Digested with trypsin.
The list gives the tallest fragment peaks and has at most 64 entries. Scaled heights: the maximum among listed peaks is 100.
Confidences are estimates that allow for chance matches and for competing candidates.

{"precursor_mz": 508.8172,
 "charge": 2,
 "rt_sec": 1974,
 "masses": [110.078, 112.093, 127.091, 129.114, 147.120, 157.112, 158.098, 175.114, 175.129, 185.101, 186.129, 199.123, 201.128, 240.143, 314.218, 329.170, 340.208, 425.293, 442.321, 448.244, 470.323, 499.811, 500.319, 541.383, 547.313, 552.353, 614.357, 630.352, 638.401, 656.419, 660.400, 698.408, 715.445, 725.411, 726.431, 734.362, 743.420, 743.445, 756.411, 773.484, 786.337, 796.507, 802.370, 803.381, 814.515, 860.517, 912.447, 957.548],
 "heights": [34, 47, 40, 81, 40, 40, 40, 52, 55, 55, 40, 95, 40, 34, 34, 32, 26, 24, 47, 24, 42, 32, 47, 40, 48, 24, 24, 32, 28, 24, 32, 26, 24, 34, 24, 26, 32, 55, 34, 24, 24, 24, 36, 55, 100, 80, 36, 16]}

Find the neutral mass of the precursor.
From (m/z − 1.00728) × 2 we get 1015.620 Da.

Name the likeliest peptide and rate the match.
RSLIVSSVR
Certainty: 99%

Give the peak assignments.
{"448.244": "y4", "547.313": "y5", "660.400": "y6", "773.484": "y7", "860.517": "y8", "656.419": "b6", "743.445": "b7", "552.353": "b5-NH3", "638.401": "b6-H2O", "129.114": "a1", "715.445": "a7", "499.811": "precursor-H2O^2+"}

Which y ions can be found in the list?
y4, y5, y6, y7 and y8.

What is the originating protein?
Lysine--tRNA ligase (lysS, P56126, Helicobacter pylori), residues 176 to 184.

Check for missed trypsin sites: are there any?
Total missed: 1 (after R1).

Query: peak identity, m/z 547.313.
m/z 547.313 is due to y5, that is, the last 5 residues (VSSVR), charge 1+.